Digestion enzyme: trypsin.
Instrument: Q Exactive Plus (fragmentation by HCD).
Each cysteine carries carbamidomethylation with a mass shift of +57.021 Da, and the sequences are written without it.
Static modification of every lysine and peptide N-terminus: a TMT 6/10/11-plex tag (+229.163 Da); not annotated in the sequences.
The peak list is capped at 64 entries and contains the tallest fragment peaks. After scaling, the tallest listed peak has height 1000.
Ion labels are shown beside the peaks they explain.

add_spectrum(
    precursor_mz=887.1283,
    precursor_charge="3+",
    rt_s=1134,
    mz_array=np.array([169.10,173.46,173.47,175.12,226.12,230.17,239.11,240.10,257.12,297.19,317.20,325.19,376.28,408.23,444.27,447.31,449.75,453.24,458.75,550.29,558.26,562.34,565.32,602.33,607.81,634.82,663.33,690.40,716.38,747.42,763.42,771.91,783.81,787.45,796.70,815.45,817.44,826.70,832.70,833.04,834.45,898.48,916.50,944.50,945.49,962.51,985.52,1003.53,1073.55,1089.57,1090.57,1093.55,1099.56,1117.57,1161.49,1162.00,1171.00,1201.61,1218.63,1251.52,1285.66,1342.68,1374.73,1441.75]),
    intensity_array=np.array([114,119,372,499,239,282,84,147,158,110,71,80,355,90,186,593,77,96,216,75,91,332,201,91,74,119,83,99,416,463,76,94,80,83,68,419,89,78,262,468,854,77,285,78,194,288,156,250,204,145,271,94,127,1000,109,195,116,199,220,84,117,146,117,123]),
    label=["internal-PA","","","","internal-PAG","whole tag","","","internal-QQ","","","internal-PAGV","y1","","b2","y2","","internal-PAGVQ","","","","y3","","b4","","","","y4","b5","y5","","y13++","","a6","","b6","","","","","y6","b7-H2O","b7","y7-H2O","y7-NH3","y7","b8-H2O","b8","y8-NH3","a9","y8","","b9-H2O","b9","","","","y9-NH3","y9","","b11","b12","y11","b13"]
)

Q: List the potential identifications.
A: VN[Deamidated]GTNVTSNPAGVQQQSGQDAK
Estimated confidence: very high, 98%
Runners-up: none close

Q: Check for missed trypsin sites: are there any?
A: No, none.

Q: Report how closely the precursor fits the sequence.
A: The error is +0.6 ppm, given a calculated m/z of 887.1278.

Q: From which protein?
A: Cation-transporting ATPase-like protein (CTHT_0032200, G0S4Z4, Chaetomium thermophilum), residues 955 to 976.

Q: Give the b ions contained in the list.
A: b2, b4, b5, b6, b7, b8, b9, b11, b12 and b13.